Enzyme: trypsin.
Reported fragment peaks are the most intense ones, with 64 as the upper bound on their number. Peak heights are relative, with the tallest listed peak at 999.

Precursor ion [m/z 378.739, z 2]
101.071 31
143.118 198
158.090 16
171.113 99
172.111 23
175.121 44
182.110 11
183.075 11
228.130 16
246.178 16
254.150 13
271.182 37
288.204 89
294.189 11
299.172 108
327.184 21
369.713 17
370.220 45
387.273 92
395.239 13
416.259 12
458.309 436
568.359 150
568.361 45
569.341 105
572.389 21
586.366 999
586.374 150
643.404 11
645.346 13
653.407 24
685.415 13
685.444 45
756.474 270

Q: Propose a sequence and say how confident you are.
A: AVQAVLR
Reliability: 0.99
Also possible: none close

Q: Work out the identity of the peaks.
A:
586.366	y5+
458.309	y4+
756.474	precursor+
143.118	a2+
299.172	b3+
569.341	y5-NH3+
171.113	b2+
387.273	y3+
288.204	y2+
685.444	y6+
175.121	y1+
271.182	a3+
101.071	imm(Q)
158.090	y1-NH3+
228.130	int VQ

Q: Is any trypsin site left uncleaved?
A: Zero.

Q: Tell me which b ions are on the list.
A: b2 and b3.